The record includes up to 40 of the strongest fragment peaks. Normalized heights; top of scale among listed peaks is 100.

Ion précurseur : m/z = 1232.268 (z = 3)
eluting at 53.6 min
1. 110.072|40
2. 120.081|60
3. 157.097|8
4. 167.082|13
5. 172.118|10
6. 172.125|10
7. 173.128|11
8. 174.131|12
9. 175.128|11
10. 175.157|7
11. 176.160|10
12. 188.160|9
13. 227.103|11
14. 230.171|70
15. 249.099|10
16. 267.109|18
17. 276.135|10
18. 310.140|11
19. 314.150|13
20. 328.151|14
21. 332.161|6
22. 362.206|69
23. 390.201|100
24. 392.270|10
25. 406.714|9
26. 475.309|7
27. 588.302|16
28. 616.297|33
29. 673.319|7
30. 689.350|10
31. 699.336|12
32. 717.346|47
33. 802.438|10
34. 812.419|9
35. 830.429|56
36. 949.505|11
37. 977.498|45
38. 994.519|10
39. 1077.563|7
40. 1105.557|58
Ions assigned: 390.201: b1, 616.297: b3, 717.346: b4, 830.429: b5, 977.498: b6, 1105.557: b7, 699.336: b4-18, 812.419: b5-18, 362.206: a1, 588.302: a3, 689.350: a4, 802.438: a5, 949.505: a6, 1077.563: a7, 227.103: int PE, 249.099: int HE-18, 267.109: int HE, 276.135: int FQ, 310.140: int PET-18, 314.150: int PSF-18, 328.151: int PET, 332.161: int PSF, 110.072: immonium H, 120.081: immonium F, 230.171: tag ion
Best candidate: [TMT6plex]-C[Carbamidomethyl]PETLFQPSFIGM[Oxidation]ESAGIHETTYNSIM[Dioxidation]K[TMT6plex]
Chance of being right: 30%

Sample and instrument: organism=Mus musculus. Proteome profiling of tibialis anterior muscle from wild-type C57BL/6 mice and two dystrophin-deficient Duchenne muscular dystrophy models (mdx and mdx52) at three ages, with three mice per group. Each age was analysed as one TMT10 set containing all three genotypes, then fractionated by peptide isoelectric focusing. Sample details: strain: C57BL/6 background; material: tibialis anterior muscle; health: mixed: healthy and Duchenne muscular dystrophy models; time: 16 weeks of age; multiplexed genotypes: wild type, mdx, mdx52 (3 mice each); fraction: IEF fraction 57. The protein sample was treated with trypsin for digestion. The fragmentation method was HCD, and the measurements were made on Q Exactive.